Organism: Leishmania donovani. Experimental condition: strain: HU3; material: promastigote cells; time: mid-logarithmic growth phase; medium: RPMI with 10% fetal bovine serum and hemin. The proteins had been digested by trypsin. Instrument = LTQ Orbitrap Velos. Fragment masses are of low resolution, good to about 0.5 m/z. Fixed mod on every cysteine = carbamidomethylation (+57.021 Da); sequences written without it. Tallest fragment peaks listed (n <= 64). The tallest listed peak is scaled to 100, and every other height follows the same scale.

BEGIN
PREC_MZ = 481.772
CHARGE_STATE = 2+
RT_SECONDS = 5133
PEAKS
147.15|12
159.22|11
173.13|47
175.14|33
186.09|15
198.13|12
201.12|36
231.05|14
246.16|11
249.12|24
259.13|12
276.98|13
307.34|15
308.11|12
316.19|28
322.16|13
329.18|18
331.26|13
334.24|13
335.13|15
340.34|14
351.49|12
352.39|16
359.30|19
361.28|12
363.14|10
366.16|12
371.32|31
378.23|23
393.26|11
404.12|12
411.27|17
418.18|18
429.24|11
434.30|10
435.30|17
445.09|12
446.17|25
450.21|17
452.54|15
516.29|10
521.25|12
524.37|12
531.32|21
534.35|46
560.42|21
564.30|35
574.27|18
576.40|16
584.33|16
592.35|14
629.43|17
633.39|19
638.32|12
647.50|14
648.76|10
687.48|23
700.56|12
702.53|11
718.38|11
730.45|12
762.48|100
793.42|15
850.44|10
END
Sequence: TVDLYPVR [firm, 99%]
Modified residues: none; Molecular formula: C44H71N11O13; Share of listed intensity explained: 32%; Precursor neutral mass: 961.529 Da; Stretches of unproven order: T1-V2, P6-V7
Annotated peaks: y1 at 175.14, y3 at 371.32, y4 at 534.35, y5 at 647.50, y6 at 762.48, b2 at 201.12, b3 at 316.19, b4 at 429.24, b5 at 592.35, b4-H2O at 411.27, a2 at 173.13